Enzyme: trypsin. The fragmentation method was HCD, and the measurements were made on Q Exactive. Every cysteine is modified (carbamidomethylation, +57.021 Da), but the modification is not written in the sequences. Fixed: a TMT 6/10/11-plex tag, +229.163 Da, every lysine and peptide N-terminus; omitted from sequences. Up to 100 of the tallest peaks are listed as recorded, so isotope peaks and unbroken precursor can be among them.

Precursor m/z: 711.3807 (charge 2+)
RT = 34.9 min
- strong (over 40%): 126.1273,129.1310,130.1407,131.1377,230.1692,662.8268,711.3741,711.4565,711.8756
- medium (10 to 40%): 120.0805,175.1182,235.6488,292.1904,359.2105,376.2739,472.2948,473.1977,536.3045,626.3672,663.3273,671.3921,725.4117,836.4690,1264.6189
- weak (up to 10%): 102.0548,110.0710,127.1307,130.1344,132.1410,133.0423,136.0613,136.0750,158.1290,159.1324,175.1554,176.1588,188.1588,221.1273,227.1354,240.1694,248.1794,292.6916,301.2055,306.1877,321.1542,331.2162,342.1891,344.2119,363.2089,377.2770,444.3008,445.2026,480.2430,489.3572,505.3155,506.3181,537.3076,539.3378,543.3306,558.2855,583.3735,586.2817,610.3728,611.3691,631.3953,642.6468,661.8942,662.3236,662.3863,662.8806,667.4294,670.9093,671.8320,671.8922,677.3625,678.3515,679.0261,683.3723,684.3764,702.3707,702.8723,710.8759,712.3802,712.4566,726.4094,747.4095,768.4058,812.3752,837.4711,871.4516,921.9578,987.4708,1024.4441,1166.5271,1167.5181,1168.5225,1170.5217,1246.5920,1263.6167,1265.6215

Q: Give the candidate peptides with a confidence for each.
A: Y[Phospho]LPEAYK (prob. 95%)

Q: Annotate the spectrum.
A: 376.2739 [y1], 539.3378 [y2], 610.3728 [y3], 836.4690 [y5], 473.1977 [b1], 586.2817 [b2], 812.3752 [b4], 445.2026 [a1], 558.2855 [a2], 662.3863 [precursor-98^2], 702.3707 [precursor-18^2], 711.3741 [precursor^2], 102.0548 [immonium E], 136.0750 [immonium Y], 230.1692 [cleaved tag], 126.1273 [tag reporter], 127.1307 [tag reporter], 129.1310 [tag reporter], 130.1344 [tag reporter], 130.1407 [tag reporter], 131.1377 [tag reporter], 132.1410 [tag reporter 13C], 377.2770 [y1 13C], 702.8723 [precursor-18^2 13C], 711.8756 [precursor^2 13C], 712.3802 [precursor^2 13C2], 837.4711 [y5 13C]

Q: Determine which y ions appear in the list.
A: y1, y2, y3 and y5.

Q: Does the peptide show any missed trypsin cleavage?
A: The peptide contains none.